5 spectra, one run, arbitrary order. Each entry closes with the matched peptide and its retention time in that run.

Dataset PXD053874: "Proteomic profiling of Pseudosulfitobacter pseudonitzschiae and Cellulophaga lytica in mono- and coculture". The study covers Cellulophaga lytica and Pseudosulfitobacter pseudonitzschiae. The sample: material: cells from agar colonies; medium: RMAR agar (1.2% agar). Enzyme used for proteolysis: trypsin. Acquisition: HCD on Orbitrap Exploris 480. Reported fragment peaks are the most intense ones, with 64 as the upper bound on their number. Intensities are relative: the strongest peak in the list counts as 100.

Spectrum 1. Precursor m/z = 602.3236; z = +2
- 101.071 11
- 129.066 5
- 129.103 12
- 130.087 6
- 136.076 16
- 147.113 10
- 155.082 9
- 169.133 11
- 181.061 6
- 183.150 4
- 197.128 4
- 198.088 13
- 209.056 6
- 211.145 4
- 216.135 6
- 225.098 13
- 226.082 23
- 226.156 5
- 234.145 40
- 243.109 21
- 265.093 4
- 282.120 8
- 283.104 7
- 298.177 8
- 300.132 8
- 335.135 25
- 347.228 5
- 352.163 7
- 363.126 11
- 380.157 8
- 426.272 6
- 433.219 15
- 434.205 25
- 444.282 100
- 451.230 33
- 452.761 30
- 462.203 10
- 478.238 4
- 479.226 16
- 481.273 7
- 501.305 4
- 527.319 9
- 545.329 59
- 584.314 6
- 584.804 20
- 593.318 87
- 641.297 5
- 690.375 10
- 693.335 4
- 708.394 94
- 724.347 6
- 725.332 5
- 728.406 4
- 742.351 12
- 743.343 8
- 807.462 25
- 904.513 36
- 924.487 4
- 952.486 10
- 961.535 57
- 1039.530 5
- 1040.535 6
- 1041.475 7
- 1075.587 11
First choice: QNGPVYTPLSK
Estimated confidence: 0.99
Peak labels:
- 101.071 11 "a1"
- 129.066 5 "unassigned"
- 129.103 12 "y1-H2O"
- 130.087 6 "y1-NH3"
- 136.076 16 "immonium Y"
- 147.113 10 "y1"
- 155.082 9 "int. GP"
- 169.133 11 "int. PV-CO"
- 181.061 6 "unassigned"
- 183.150 4 "int. PL-CO"
- 197.128 4 "int. PV"
- 198.088 13 "unassigned"
- 209.056 6 "unassigned"
- 211.145 4 "int. PL"
- 216.135 6 "y2-H2O"
- 225.098 13 "b2-H2O"
- 226.082 23 "b2-NH3"
- 226.156 5 "unassigned"
- 234.145 40 "y2"
- 243.109 21 "b2"
- 265.093 4 "unassigned"
- 282.120 8 "b3-H2O"
- 283.104 7 "b3-NH3"
- 298.177 8 "int. PLS"
- 300.132 8 "b3"
- 335.135 25 "unassigned"
- 347.228 5 "y3"
- 352.163 7 "unassigned"
- 363.126 11 "unassigned"
- 380.157 8 "b4-NH3"
- 426.272 6 "y4-H2O"
- 433.219 15 "unassigned"
- 434.205 25 "unassigned"
- 444.282 100 "y4"
- 451.230 33 "unassigned"
- 452.761 30 "y8²⁺"
- 462.203 10 "unassigned"
- 478.238 4 "b5-H2O"
- 479.226 16 "b5-NH3"
- 481.273 7 "y9²⁺"
- 501.305 4 "unassigned"
- 527.319 9 "y5-H2O"
- 545.329 59 "y5"
- 584.314 6 "unassigned"
- 584.804 20 "unassigned"
- 593.318 87 "precursor-H2O²⁺"
- 641.297 5 "unassigned"
- 690.375 10 "unassigned"
- 693.335 4 "unassigned"
- 708.394 94 "y6"
- 724.347 6 "unassigned"
- 725.332 5 "unassigned"
- 728.406 4 "unassigned"
- 742.351 12 "b7-H2O"
- 743.343 8 "b7-NH3"
- 807.462 25 "y7"
- 904.513 36 "y8"
- 924.487 4 "unassigned"
- 952.486 10 "b9-H2O"
- 961.535 57 "y9"
- 1039.530 5 "b10-H2O"
- 1040.535 6 "b10-H2O 13C"
- 1041.475 7 "unassigned"
- 1075.587 11 "y10"
tR = 21.1 min

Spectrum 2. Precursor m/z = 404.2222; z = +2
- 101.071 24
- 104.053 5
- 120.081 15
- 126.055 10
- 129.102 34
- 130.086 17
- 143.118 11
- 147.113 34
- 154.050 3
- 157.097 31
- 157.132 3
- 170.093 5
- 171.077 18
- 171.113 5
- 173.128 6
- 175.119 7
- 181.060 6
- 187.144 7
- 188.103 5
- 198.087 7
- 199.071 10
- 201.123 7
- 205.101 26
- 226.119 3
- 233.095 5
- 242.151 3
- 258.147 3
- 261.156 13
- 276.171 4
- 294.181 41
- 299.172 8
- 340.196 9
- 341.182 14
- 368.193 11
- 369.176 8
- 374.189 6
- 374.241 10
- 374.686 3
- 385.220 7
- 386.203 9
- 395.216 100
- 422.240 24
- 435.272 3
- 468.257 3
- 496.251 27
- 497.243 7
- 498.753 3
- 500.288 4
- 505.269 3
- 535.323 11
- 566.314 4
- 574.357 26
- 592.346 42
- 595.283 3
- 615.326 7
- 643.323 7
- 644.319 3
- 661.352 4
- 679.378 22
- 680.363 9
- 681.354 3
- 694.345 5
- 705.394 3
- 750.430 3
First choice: QSGLQFK
Estimated confidence: 0.99
Peak labels:
- 101.071 24 "a1"
- 104.053 5 "unassigned"
- 120.081 15 "immonium F"
- 126.055 10 "unassigned"
- 129.102 34 "y1-H2O"
- 130.086 17 "y1-NH3"
- 143.118 11 "int. GL-CO"
- 147.113 34 "y1"
- 154.050 3 "unassigned"
- 157.097 31 "unassigned"
- 157.132 3 "unassigned"
- 170.093 5 "unassigned"
- 171.077 18 "unassigned"
- 171.113 5 "int. GL"
- 173.128 6 "unassigned"
- 175.119 7 "unassigned"
- 181.060 6 "unassigned"
- 187.144 7 "unassigned"
- 188.103 5 "a2"
- 198.087 7 "b2-H2O"
- 199.071 10 "b2-NH3"
- 201.123 7 "unassigned"
- 205.101 26 "unassigned"
- 226.119 3 "unassigned"
- 233.095 5 "unassigned"
- 242.151 3 "int. LQ"
- 258.147 3 "int. SGL"
- 261.156 13 "unassigned"
- 276.171 4 "y2-H2O"
- 294.181 41 "y2"
- 299.172 8 "int. GLQ"
- 340.196 9 "y6²⁺"
- 341.182 14 "unassigned"
- 368.193 11 "b4-H2O"
- 369.176 8 "b4-NH3"
- 374.189 6 "unassigned"
- 374.241 10 "unassigned"
- 374.686 3 "unassigned"
- 385.220 7 "unassigned"
- 386.203 9 "b4"
- 395.216 100 "precursor-H2O²⁺"
- 422.240 24 "y3"
- 435.272 3 "unassigned"
- 468.257 3 "unassigned"
- 496.251 27 "b5-H2O"
- 497.243 7 "unassigned"
- 498.753 3 "unassigned"
- 500.288 4 "unassigned"
- 505.269 3 "unassigned"
- 535.323 11 "y4"
- 566.314 4 "unassigned"
- 574.357 26 "unassigned"
- 592.346 42 "y5"
- 595.283 3 "unassigned"
- 615.326 7 "unassigned"
- 643.323 7 "b6-H2O"
- 644.319 3 "unassigned"
- 661.352 4 "unassigned"
- 679.378 22 "y6"
- 680.363 9 "unassigned"
- 681.354 3 "unassigned"
- 694.345 5 "unassigned"
- 705.394 3 "unassigned"
- 750.430 3 "unassigned"
tR = 17.3 min

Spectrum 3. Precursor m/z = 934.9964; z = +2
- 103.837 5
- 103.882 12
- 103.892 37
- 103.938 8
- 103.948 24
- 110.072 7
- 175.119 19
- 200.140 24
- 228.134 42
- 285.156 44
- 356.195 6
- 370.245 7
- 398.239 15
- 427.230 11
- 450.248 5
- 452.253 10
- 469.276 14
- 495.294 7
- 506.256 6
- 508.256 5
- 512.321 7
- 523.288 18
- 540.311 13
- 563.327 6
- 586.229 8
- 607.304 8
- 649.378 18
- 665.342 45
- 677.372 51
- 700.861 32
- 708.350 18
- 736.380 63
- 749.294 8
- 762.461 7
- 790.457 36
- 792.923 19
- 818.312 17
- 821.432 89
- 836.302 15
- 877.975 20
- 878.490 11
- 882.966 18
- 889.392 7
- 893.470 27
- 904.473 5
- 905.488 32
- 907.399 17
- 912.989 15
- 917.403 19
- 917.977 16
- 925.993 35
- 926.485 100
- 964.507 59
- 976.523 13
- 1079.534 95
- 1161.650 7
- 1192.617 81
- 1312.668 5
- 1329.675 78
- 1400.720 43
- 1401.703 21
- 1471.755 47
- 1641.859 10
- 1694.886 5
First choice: NIGIAAHIDAGKTTTTER
Estimated confidence: 0.99
Peak labels:
- 103.837 5 "unassigned"
- 103.882 12 "unassigned"
- 103.892 37 "unassigned"
- 103.938 8 "unassigned"
- 103.948 24 "unassigned"
- 110.072 7 "immonium H"
- 175.119 19 "y1"
- 200.140 24 "a2"
- 228.134 42 "b2"
- 285.156 44 "b3"
- 356.195 6 "unassigned"
- 370.245 7 "a4"
- 398.239 15 "b4"
- 427.230 11 "unassigned"
- 450.248 5 "unassigned"
- 452.253 10 "b5-NH3"
- 469.276 14 "b5"
- 495.294 7 "unassigned"
- 506.256 6 "y4"
- 508.256 5 "unassigned"
- 512.321 7 "a6"
- 523.288 18 "b6-NH3"
- 540.311 13 "b6"
- 563.327 6 "unassigned"
- 586.229 8 "unassigned"
- 607.304 8 "y5"
- 649.378 18 "a7"
- 665.342 45 "y12²⁺"
- 677.372 51 "b7"
- 700.861 32 "y13²⁺"
- 708.350 18 "y6"
- 736.380 63 "y14²⁺"
- 749.294 8 "unassigned"
- 762.461 7 "a8"
- 790.457 36 "b8"
- 792.923 19 "y15²⁺"
- 818.312 17 "unassigned"
- 821.432 89 "y16²⁺"
- 836.302 15 "unassigned"
- 877.975 20 "y17²⁺"
- 878.490 11 "unassigned"
- 882.966 18 "unassigned"
- 889.392 7 "unassigned"
- 893.470 27 "y8"
- 904.473 5 "unassigned"
- 905.488 32 "b9"
- 907.399 17 "unassigned"
- 912.989 15 "unassigned"
- 917.403 19 "unassigned"
- 917.977 16 "unassigned"
- 925.993 35 "precursor-H2O²⁺"
- 926.485 100 "precursor-NH3²⁺"
- 964.507 59 "y9"
- 976.523 13 "b10"
- 1079.534 95 "y10"
- 1161.650 7 "unassigned"
- 1192.617 81 "y11"
- 1312.668 5 "unassigned"
- 1329.675 78 "y12"
- 1400.720 43 "y13"
- 1401.703 21 "unassigned"
- 1471.755 47 "y14"
- 1641.859 10 "y16"
- 1694.886 5 "b17"
tR = 17.4 min

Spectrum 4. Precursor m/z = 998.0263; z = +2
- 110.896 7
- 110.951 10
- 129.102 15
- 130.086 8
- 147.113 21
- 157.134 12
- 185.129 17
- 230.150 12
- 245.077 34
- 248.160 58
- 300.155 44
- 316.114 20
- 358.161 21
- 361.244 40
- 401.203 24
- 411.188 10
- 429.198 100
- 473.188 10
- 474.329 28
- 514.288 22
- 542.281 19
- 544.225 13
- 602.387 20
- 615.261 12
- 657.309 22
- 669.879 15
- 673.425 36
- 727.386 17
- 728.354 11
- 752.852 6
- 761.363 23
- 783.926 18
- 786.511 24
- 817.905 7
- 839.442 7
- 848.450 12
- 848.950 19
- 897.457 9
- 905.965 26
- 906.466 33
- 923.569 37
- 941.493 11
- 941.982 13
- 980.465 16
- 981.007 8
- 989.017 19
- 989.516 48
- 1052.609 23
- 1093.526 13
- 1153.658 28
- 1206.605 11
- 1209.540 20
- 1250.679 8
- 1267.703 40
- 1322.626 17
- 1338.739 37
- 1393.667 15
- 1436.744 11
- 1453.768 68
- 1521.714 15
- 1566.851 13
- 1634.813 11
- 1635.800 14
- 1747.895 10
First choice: LADEIDANTEHLAQLLTK
Estimated confidence: 0.99
Peak labels:
- 110.896 7 "unassigned"
- 110.951 10 "unassigned"
- 129.102 15 "y1-H2O"
- 130.086 8 "y1-NH3"
- 147.113 21 "y1"
- 157.134 12 "a2"
- 185.129 17 "b2"
- 230.150 12 "y2-H2O"
- 245.077 34 "int. DE"
- 248.160 58 "y2"
- 300.155 44 "b3"
- 316.114 20 "int. ADE"
- 358.161 21 "int. DEI"
- 361.244 40 "y3"
- 401.203 24 "a4"
- 411.188 10 "b4-H2O"
- 429.198 100 "b4"
- 473.188 10 "int. DEID"
- 474.329 28 "y4"
- 514.288 22 "a5"
- 542.281 19 "b5"
- 544.225 13 "unassigned"
- 602.387 20 "y5"
- 615.261 12 "unassigned"
- 657.309 22 "b6"
- 669.879 15 "y12²⁺"
- 673.425 36 "y6"
- 727.386 17 "y13²⁺"
- 728.354 11 "b7"
- 752.852 6 "b14-NH3²⁺"
- 761.363 23 "b14²⁺"
- 783.926 18 "y14²⁺"
- 786.511 24 "y7"
- 817.905 7 "b15²⁺"
- 839.442 7 "y15-H2O²⁺"
- 848.450 12 "y15²⁺"
- 848.950 19 "y15²⁺ 13C"
- 897.457 9 "y16-NH3²⁺"
- 905.965 26 "y16²⁺"
- 906.466 33 "y16²⁺ 13C"
- 923.569 37 "y8"
- 941.493 11 "unassigned"
- 941.982 13 "unassigned"
- 980.465 16 "unassigned"
- 981.007 8 "unassigned"
- 989.017 19 "precursor-H2O²⁺"
- 989.516 48 "precursor-NH3²⁺"
- 1052.609 23 "y9"
- 1093.526 13 "unassigned"
- 1153.658 28 "y10"
- 1206.605 11 "unassigned"
- 1209.540 20 "b11"
- 1250.679 8 "y11-NH3"
- 1267.703 40 "y11"
- 1322.626 17 "b12"
- 1338.739 37 "y12"
- 1393.667 15 "b13"
- 1436.744 11 "y13-NH3"
- 1453.768 68 "y13"
- 1521.714 15 "b14"
- 1566.851 13 "y14"
- 1634.813 11 "b15"
- 1635.800 14 "unassigned"
- 1747.895 10 "b16"
tR = 37.6 min

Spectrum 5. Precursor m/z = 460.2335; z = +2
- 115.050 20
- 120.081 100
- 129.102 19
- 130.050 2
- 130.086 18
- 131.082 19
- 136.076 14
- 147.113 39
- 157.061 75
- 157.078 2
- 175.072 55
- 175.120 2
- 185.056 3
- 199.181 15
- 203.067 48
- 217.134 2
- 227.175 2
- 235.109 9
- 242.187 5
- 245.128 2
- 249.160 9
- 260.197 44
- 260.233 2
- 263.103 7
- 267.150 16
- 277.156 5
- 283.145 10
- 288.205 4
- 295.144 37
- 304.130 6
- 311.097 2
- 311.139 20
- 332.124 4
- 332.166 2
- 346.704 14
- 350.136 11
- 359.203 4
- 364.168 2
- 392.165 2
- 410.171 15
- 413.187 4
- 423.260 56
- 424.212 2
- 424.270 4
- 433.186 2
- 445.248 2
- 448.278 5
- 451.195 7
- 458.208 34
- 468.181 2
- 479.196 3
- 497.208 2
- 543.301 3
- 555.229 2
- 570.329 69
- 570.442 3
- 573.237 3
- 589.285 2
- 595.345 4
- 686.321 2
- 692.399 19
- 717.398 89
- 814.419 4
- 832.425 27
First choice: SDFFYLK
Estimated confidence: 0.99
Peak labels:
- 115.050 20 "unassigned"
- 120.081 100 "immonium F"
- 129.102 19 "y1-H2O"
- 130.050 2 "unassigned"
- 130.086 18 "y1-NH3"
- 131.082 19 "unassigned"
- 136.076 14 "immonium Y"
- 147.113 39 "y1"
- 157.061 75 "unassigned"
- 157.078 2 "unassigned"
- 175.072 55 "a2"
- 175.120 2 "unassigned"
- 185.056 3 "b2-H2O"
- 199.181 15 "unassigned"
- 203.067 48 "b2"
- 217.134 2 "unassigned"
- 227.175 2 "unassigned"
- 235.109 9 "int. DF-CO"
- 242.187 5 "y2-H2O"
- 245.128 2 "unassigned"
- 249.160 9 "unassigned"
- 260.197 44 "y2"
- 260.233 2 "unassigned"
- 263.103 7 "int. DF"
- 267.150 16 "int. FF-CO"
- 277.156 5 "y4-NH3²⁺"
- 283.145 10 "int. FY-CO"
- 288.205 4 "unassigned"
- 295.144 37 "int. FF"
- 304.130 6 "unassigned"
- 311.097 2 "unassigned"
- 311.139 20 "int. FY"
- 332.124 4 "b3-H2O"
- 332.166 2 "unassigned"
- 346.704 14 "unassigned"
- 350.136 11 "b3"
- 359.203 4 "y5²⁺"
- 364.168 2 "unassigned"
- 392.165 2 "unassigned"
- 410.171 15 "int. DFF"
- 413.187 4 "unassigned"
- 423.260 56 "y3"
- 424.212 2 "unassigned"
- 424.270 4 "unassigned"
- 433.186 2 "unassigned"
- 445.248 2 "unassigned"
- 448.278 5 "unassigned"
- 451.195 7 "unassigned"
- 458.208 34 "int. FFY"
- 468.181 2 "unassigned"
- 479.196 3 "b4-H2O"
- 497.208 2 "b4"
- 543.301 3 "unassigned"
- 555.229 2 "unassigned"
- 570.329 69 "y4"
- 570.442 3 "unassigned"
- 573.237 3 "int. DFFY"
- 589.285 2 "unassigned"
- 595.345 4 "unassigned"
- 686.321 2 "unassigned"
- 692.399 19 "unassigned"
- 717.398 89 "y5"
- 814.419 4 "y6-H2O"
- 832.425 27 "y6"
tR = 33.2 min